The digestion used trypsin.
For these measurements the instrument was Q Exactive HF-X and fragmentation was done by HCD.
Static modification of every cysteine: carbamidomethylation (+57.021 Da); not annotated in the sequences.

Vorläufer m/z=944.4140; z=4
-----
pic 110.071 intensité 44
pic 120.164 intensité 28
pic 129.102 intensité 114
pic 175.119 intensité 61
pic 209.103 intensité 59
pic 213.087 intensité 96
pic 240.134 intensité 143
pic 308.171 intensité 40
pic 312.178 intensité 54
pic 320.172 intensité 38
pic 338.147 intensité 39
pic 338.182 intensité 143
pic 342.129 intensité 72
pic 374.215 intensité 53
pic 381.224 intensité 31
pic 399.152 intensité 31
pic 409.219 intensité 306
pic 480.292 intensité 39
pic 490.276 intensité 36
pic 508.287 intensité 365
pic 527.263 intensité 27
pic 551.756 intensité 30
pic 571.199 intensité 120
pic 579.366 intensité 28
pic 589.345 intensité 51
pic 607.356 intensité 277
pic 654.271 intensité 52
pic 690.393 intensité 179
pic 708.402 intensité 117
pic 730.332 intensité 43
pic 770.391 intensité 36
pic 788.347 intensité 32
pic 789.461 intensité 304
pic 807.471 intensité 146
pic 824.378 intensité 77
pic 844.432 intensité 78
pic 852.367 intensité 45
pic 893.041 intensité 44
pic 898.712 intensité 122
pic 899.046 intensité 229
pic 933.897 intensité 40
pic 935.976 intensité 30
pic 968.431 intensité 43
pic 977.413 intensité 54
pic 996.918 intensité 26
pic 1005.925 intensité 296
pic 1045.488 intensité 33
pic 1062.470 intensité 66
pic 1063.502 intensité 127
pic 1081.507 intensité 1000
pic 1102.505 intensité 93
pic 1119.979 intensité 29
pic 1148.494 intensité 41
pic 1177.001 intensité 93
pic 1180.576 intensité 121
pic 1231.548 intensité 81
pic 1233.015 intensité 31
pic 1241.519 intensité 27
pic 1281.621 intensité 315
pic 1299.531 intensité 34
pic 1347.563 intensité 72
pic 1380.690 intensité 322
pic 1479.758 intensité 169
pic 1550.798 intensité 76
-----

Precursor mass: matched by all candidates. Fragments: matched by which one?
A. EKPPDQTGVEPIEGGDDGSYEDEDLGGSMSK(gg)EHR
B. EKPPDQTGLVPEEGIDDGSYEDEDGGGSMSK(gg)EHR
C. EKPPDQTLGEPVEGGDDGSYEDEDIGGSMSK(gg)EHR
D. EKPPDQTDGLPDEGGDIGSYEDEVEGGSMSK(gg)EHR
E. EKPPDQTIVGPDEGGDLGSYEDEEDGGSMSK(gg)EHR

Answer: D
Matched b and y ion counts: 14 for A, 6 for B, 11 for C, 21 for D and 6 for E.

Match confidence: 0.99
What each peak is: 110.071 (imm. H), 175.119 (y1), 240.134 (b2-H2O), 312.178 (y2), 342.129 (int PDE), 399.152 (int PDEG), 551.756 (y9++), 571.199 (int PDEGGD), 654.271 (int PPDQTD), 730.332 (y12++), 770.391 (y5), 852.367 (y14++), 898.712 (y24+++), 899.046 (y24+++ iso1), 933.897 (y15++), 968.431 (b9), 977.413 (y16++), 996.918 (y17-H2O++), 1005.925 (y17++), 1045.488 (y8), 1062.470 (y18++), 1063.502 (b10-H2O), 1081.507 (b10), 1102.505 (y9), 1119.979 (y19++), 1148.494 (y20++), 1177.001 (y21++), 1231.548 (y10), 1233.015 (y22-NH3++), 1241.519 (y22++), 1347.563 (y24++)